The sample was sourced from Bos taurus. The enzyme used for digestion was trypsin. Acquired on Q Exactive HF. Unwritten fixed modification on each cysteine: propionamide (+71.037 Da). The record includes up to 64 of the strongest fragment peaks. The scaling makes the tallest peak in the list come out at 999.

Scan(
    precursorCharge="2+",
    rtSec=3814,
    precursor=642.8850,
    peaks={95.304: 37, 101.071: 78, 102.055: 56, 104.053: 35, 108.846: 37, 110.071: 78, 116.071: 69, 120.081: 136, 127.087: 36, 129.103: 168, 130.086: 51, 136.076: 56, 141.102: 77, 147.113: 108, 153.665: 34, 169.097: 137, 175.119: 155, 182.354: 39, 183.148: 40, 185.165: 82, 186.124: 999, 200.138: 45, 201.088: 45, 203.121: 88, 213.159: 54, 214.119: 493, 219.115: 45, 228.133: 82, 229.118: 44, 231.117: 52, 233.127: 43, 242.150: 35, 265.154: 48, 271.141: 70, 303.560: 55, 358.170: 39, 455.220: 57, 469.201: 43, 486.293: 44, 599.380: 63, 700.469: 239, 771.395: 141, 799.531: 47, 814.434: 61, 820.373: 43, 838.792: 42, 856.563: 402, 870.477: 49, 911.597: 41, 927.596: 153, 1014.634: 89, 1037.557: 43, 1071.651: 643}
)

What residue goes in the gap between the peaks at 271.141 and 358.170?
That is a gap of 87.029, so it matches serine (S) (residue mass 87.032).

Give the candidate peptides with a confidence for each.
1. NVGSAGVTVVIIR (prob. 0.99)

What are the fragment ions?
a2 at 186.124, y11 at 1071.651, b2 at 214.119, y8 at 856.563, y6 at 700.469, y1 at 175.119, y9 at 927.596, y10 at 1014.634, internal VI-CO at 185.165, internal AGV at 228.133, b3 at 271.141, internal VI at 213.159, y7 at 799.531, b6-NH3 at 469.201, b4 at 358.170

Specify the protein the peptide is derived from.
Phosphoserine aminotransferase (PSAT1, A0A3S5ZPF7), residues 269 to 281.